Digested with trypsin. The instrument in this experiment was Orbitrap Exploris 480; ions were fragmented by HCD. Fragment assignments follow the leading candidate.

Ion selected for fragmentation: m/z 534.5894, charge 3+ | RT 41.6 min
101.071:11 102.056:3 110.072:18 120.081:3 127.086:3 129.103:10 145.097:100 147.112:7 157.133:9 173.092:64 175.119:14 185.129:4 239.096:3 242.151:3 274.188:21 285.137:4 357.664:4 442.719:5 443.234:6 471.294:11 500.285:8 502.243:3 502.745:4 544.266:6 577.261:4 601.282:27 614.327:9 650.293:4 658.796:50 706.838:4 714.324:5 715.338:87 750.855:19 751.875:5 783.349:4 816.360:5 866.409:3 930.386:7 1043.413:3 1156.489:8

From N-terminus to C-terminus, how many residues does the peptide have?
A total of 14 residues.

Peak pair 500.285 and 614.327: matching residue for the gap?
Gap: 114.042 | Match: asparagine (N) | Residue mass: 114.043

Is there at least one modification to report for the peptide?
Nope.

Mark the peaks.
102.056 immonium E, 145.097 a2, 157.133 int AL-28, 173.092 b2, 175.119 y1, 185.129 int AL, 274.188 y2, 443.234 y7(2+), 500.285 y4, 544.266 y9(2+), 601.282 y10(2+), 614.327 y5, 658.796 y11(2+), 714.324 b13(2+), 715.338 y12(2+), 750.855 y13(2+)

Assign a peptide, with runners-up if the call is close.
{"TALDNSDRDNPEVR": "99%"}

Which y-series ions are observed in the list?
y1, y2, y4, y5, y7, y9, y10, y11, y12 and y13.

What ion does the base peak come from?
The peak at m/z 145.097 is a2: the first 2 residues (TA), charge 1+, minus CO.

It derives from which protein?
Transmembrane protein (RL0538, Q1MLX1, Rhizobium johnstonii), residues 10 to 23 (shared; other genes: 2).